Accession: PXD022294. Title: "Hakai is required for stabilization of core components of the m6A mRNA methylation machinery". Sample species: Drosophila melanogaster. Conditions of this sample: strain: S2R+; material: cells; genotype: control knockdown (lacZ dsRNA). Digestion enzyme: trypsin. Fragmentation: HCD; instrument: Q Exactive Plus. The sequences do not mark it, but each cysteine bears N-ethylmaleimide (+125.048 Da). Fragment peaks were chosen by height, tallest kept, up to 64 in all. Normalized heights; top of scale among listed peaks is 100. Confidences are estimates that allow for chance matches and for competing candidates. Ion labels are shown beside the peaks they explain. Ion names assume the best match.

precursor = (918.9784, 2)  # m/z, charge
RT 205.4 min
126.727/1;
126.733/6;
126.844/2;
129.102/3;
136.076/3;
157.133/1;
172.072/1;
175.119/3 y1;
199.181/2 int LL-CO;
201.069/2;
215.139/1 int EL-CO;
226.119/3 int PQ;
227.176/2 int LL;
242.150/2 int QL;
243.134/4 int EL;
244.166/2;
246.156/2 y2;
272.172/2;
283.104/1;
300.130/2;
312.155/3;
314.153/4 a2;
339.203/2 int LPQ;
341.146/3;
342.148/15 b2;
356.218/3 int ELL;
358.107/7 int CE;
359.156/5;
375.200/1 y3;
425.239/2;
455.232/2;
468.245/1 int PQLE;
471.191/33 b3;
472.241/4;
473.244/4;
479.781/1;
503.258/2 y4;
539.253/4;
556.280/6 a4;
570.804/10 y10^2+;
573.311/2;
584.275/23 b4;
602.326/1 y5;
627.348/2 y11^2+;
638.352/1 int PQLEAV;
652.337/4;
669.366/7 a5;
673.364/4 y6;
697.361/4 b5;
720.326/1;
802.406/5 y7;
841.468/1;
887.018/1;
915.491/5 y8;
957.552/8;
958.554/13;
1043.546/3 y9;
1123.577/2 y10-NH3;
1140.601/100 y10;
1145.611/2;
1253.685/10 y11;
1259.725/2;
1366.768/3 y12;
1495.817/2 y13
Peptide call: LCELLPQLEAVQEAR
Conf.: 99%
Modified residues: only the fixed ones
Calculated monoisotopic mass: 1835.9451 Da
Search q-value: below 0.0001
Neutral mass: 1835.942 Da
Residues the ladder does not order: L1-C2